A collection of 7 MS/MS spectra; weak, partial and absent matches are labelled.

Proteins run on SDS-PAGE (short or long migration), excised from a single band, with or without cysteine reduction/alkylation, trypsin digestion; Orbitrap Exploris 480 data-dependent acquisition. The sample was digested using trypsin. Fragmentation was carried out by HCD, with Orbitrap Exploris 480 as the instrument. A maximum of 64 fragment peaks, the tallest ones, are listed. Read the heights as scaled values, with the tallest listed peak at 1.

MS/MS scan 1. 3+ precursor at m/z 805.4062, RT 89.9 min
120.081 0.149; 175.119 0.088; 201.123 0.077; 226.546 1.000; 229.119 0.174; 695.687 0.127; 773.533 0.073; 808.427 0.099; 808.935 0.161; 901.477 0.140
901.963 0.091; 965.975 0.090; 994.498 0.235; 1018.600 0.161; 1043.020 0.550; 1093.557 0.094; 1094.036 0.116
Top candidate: IDTPGEADYYRN(+0.98)GGILQYVLR
Chance of being right: 85%
PTMs: deamidation on N12
Chemical formula: C108H164N28O35
Calculated monoisotopic mass: 2413.1914 Da
Peak labels:
  175.119 y1
  1018.600 y9
  808.427 y13^2+
  901.477 y15^2+
  965.975 y16^2+
  994.498 y17^2+
  1043.020 y18^2+
  695.687 y18^3+
  1093.557 y19^2+
  229.119 b2
  201.123 a2
  808.935 y13^2+ M+1

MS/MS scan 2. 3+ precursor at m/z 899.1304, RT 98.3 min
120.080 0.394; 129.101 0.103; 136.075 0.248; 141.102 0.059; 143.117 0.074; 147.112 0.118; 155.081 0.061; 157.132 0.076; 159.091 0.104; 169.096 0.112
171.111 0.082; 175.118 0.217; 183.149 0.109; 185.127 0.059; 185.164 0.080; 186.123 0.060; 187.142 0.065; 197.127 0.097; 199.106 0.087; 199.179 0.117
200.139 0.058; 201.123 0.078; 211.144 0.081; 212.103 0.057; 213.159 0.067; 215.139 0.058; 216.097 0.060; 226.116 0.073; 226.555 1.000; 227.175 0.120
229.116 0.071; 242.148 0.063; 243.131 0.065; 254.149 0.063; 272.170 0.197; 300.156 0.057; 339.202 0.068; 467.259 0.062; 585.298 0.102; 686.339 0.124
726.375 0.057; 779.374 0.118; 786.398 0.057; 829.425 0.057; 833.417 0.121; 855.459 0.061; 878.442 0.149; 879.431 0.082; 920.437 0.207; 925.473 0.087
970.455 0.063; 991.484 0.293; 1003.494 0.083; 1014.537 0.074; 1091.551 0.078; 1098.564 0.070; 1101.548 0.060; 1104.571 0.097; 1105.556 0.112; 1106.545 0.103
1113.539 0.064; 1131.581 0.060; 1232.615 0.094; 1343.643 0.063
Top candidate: ILVDYYGTPTPIQ(+0.98)QLASFTSPEPR with an M+1 precursor
Chance of being right: 60%
Competing matches: ILVDYYGTPTPIQQLASFTSPEPR with an M+2 precursor (prob. 20%); ILVDYYGTPTPIQQ(+0.98)LASFTSPEPR with an M+1 precursor (prob. 10%)
The 1 Da shift has two readings: isotope or deamidation.
Peak labels (first sequence):
  175.118 y1
  272.170 y2
  585.298 y5
  686.339 y6
  833.417 y7
  920.437 y8
  991.484 y9
  1104.571 y10
  1232.615 y11
  786.398 y14^2+
  227.175 b2
  925.473 b8
  1343.643 y12-H2O
  1105.556 b10-H2O
  199.179 a2
  300.156 int(TPT)
  120.080 imm F
  136.075 imm Y

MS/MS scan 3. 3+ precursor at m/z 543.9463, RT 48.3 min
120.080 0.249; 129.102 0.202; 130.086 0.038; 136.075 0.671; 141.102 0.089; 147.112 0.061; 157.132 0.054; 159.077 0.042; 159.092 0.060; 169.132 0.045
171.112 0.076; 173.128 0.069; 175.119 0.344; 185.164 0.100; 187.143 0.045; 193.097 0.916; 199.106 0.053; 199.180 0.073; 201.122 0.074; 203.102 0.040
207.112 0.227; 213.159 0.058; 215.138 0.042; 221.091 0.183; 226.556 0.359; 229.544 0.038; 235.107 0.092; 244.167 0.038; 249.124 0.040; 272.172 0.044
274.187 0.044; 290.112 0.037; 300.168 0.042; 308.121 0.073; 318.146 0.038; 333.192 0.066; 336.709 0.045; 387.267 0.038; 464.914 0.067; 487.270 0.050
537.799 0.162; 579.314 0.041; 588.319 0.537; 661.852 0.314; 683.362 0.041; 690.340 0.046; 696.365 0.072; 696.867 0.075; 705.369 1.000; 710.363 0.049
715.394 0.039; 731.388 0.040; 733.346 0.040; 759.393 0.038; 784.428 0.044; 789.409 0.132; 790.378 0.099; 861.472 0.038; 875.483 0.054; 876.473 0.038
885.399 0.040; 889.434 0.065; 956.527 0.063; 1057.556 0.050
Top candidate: GYSFTTTAEREIVR
Chance of being right: 90%
PTMs: none
Chemical formula: C71H112N20O24
Calculated monoisotopic mass: 1628.8158 Da
Peak labels:
  175.119 y1
  274.187 y2
  387.267 y3
  336.709 y5^2+
  487.270 y8^2+
  537.799 y9^2+
  588.319 y10^2+
  661.852 y11^2+
  705.369 y12^2+
  221.091 b2
  308.121 b3
  784.428 y6-NH3
  1057.556 y9-NH3
  579.314 y10-H2O^2+
  696.365 y12-H2O^2+
  290.112 b3-H2O
  193.097 a2
  185.164 int(IV-CO)
  203.102 int(TT)
  207.112 int(SF-CO)
  213.159 int(IV)
  235.107 int(SF)
  120.080 imm F
  136.075 imm Y
  696.867 y12-H2O^2+ M+1

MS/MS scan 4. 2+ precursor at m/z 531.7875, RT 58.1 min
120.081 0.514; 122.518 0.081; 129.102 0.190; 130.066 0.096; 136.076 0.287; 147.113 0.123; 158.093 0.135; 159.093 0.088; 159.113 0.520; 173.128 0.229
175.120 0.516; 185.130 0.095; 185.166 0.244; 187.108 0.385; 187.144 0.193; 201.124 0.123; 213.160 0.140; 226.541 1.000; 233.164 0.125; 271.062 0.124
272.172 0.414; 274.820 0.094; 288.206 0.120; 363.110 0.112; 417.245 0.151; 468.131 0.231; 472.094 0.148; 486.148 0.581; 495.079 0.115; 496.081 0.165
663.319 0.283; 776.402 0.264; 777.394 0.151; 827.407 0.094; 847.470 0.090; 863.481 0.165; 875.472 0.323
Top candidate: SVVIMDIER with an M+1 precursor
Chance of being right: 99%
PTMs: none
Chemical formula: C45H80N12O15S
Calculated monoisotopic mass: 1060.5587 Da
Peak labels:
  175.120 y1
  417.245 y3
  663.319 y5
  776.402 y6
  875.472 y7
  187.108 b2
  158.093 y1-NH3
  159.113 a2

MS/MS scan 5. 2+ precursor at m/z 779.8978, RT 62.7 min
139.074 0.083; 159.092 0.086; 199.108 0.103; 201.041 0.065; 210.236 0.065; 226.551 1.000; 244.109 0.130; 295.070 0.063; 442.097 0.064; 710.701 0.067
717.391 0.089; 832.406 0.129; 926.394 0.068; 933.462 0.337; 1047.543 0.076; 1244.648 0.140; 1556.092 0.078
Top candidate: WGAPTITN(+0.98)DGVTVAR
Chance of being right: 90%
PTMs: deamidation on N8
Chemical formula: C68H107N19O23
Calculated monoisotopic mass: 1557.7787 Da
Peak labels:
  717.391 y7
  832.406 y8
  933.462 y9
  1244.648 y12
  244.109 b2
  159.092 imm W

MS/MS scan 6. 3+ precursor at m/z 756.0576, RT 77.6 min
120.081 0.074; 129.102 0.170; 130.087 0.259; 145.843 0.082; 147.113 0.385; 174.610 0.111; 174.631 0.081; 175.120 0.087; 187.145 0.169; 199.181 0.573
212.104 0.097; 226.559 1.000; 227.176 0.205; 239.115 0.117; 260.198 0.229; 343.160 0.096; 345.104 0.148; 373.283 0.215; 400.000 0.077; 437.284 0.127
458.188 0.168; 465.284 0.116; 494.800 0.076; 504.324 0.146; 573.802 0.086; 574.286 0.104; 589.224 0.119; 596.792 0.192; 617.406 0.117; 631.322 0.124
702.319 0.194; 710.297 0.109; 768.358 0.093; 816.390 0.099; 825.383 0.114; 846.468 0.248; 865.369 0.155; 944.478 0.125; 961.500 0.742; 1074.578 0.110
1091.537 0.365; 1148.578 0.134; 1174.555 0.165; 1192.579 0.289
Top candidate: IITHPN(-17.03)FNGNTLDNDIMLIK
Chance of being right: 25%
Competing matches: IITHPNFN(-17.03)GNTLDNDIMLIK (prob. 25%); IITHPNFNGN(-17.03)TLDNDIMLIK (prob. 25%)
The fragments leave the site open.
Peak labels (first sequence):
  147.113 y1
  260.198 y2
  373.283 y3
  187.145 y3^2+
  504.324 y4
  617.406 y5
  846.468 y7
  961.500 y8
  1074.578 y9
  227.176 b2
  465.284 b4
  1091.537 b10
  1192.579 b11
  596.792 b11^2+
  825.383 b15^2+
  129.102 y1-H2O
  130.087 y1-NH3
  944.478 y8-NH3
  1174.555 b11-H2O
  816.390 b15-H2O^2+
  199.181 a2
  239.115 int(TH)
  343.160 int(LDN)
  345.104 int(DND)
  458.188 int(LDND)
  120.081 imm F

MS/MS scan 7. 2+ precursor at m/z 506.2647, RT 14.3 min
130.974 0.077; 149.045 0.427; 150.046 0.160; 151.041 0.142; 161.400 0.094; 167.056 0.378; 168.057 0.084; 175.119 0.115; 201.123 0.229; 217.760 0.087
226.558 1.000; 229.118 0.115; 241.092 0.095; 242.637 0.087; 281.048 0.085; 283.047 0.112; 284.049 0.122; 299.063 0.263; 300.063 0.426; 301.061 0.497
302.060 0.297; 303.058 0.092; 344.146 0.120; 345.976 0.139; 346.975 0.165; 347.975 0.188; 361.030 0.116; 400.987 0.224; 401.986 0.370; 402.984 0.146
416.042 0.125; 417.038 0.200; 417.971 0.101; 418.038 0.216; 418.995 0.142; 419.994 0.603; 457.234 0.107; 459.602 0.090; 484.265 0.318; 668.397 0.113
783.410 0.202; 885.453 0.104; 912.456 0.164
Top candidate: no confident match